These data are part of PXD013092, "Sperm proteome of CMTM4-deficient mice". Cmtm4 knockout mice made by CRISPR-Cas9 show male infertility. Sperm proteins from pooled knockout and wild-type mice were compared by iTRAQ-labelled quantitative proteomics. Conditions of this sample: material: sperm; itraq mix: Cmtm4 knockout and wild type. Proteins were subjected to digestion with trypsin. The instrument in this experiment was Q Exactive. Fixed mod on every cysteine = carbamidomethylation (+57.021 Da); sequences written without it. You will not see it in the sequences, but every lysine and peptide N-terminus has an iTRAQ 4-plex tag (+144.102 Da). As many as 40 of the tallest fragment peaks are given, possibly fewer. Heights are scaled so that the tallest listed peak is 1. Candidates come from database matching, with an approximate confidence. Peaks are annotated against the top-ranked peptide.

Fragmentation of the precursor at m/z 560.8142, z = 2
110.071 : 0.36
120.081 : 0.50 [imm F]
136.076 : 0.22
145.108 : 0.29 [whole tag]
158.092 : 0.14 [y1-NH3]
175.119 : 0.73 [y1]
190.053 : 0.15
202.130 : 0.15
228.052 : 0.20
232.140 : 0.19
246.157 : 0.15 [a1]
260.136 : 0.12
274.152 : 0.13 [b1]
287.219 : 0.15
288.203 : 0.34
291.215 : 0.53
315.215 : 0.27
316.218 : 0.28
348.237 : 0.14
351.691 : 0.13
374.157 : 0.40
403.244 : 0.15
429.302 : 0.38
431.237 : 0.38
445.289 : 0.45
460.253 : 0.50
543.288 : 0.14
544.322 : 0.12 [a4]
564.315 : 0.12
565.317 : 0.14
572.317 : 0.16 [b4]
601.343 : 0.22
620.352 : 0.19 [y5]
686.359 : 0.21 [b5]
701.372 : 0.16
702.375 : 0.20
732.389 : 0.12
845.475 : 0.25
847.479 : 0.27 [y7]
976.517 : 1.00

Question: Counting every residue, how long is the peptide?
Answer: Peptide length = 8 residues.

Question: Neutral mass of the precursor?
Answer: 1119.614 Da, from (m/z − 1.00728) × 2.

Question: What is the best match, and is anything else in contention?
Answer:
* ENLANIFR - 99%

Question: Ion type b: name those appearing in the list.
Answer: b1, b4 and b5.

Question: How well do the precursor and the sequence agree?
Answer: Error in ppm: -1.8 (calculated m/z 560.8152).